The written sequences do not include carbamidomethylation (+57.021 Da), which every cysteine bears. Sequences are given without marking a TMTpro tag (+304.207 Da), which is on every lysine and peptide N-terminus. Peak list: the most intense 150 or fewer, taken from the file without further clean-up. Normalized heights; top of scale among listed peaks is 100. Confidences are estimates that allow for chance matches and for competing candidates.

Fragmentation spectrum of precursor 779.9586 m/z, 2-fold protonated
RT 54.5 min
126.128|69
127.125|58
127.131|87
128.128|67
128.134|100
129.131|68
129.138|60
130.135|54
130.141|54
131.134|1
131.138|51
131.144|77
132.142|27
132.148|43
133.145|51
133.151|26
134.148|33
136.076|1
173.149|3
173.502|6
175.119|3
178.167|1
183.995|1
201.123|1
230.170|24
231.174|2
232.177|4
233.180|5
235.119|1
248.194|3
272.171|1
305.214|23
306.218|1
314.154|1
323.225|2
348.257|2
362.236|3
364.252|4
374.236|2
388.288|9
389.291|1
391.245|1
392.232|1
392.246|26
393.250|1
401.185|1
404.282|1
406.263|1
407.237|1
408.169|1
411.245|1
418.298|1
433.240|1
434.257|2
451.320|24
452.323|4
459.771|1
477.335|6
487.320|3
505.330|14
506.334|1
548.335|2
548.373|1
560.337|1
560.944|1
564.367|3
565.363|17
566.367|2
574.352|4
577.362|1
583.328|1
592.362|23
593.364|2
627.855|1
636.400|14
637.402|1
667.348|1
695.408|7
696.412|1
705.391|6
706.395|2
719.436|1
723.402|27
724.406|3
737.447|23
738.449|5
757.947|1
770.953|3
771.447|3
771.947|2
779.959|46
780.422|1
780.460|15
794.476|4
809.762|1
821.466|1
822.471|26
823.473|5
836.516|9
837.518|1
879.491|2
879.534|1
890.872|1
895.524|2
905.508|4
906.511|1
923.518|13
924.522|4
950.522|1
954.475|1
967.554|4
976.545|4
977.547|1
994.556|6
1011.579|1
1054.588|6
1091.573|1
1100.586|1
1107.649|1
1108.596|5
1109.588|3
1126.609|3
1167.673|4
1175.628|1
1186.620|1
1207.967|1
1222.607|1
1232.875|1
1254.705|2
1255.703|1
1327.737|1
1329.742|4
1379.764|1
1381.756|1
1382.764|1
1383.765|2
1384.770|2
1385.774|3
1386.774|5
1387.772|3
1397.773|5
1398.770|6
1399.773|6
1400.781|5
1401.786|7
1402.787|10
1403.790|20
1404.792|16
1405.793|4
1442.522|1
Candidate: SLSMVTANK
Reliability: 0.99
PTMs: only the fixed ones
Error: -1.2 ppm
Neutral mass: 1557.903 Da
Peak assignments:
mz,ion
126.128,reporter
127.125,reporter
127.131,reporter
128.128,reporter
128.134,reporter
129.131,reporter
129.138,reporter
130.135,reporter
130.141,reporter
131.134,reporter
131.138,reporter
131.144,reporter
132.142,reporter
132.148,reporter
133.145,reporter
133.151,reporter
134.148,reporter
201.123,internal LS
305.214,cleaved tag
306.218,cleaved tag 13C
364.252,a1
392.246,b1
393.250,b1 13C
451.320,y1
452.323,y1 13C
477.335,a2
487.320,b2-H2O
505.330,b2
506.334,b2 13C
548.335,y2-NH3
564.367,a3
565.363,y2
566.367,y2 13C
574.352,b3-H2O
592.362,b3
593.364,b3 13C
636.400,y3
637.402,y3 13C
695.408,a4
696.412,a4 13C
705.391,b4-H2O
706.395,b4-H2O 13C
719.436,y4-H2O
723.402,b4
724.406,b4 13C
737.447,y4
738.449,y4 13C
770.953,p-H2O²⁺
771.447,p-NH3²⁺
771.947,p-NH3²⁺ 13C
779.959,p²⁺
780.460,p²⁺ 13C
794.476,a5
822.471,b5
823.473,b5 13C
836.516,y5
837.518,y5 13C
895.524,a6
905.508,b6-H2O
906.511,b6-H2O 13C
923.518,b6
924.522,b6 13C
950.522,y6-NH3
967.554,y6
976.545,b7-H2O
977.547,b7-H2O 13C
994.556,b7
1054.588,y7
1091.573,b8-NH3
1108.596,b8
1167.673,y8

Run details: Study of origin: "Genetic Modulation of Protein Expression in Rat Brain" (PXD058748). Sample from Rattus norvegicus. The sample: material: whole brain. Proteolytic enzyme: trypsin. MS instrument: Orbitrap Fusion | fragmentation: HCD.